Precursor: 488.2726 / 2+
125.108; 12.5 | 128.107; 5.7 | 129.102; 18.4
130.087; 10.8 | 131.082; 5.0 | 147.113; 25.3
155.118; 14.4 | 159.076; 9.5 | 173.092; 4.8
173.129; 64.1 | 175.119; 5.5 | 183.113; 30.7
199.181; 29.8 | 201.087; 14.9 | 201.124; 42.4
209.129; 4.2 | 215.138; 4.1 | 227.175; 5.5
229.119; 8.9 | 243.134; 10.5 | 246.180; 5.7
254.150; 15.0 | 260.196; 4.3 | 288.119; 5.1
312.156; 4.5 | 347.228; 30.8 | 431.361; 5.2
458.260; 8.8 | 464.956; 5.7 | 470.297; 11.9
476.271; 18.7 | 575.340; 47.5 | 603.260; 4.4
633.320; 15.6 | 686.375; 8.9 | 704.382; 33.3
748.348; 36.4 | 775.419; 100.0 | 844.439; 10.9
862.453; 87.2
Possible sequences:
1) LSAEVESLK	99%
Modifications: none | Formula: C42H74N10O16 | Mass error: +2.3 ppm | Explained intensity: 77% | Cleavages seen: 8 of 8 | Taxon: Homo sapiens
Explained peaks:
mz,ion
147.113,y1
260.196,y2
347.228,y3
476.271,y4
575.340,y5
704.382,y6
775.419,y7
862.453,y8
201.124,b2
129.102,y1-18
130.087,y1-17
458.260,y4-18
686.375,y6-18
844.439,y8-18
183.113,b2-18
254.150,b3-18
173.129,a2
131.082,internal SA-28
159.076,internal SA
173.092,internal AE-28
201.087,internal AE
229.119,internal EV
288.119,internal SAE

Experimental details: Sampled organism(s): Homo sapiens. Digestion: trypsin. Which fragmentation method? HCD.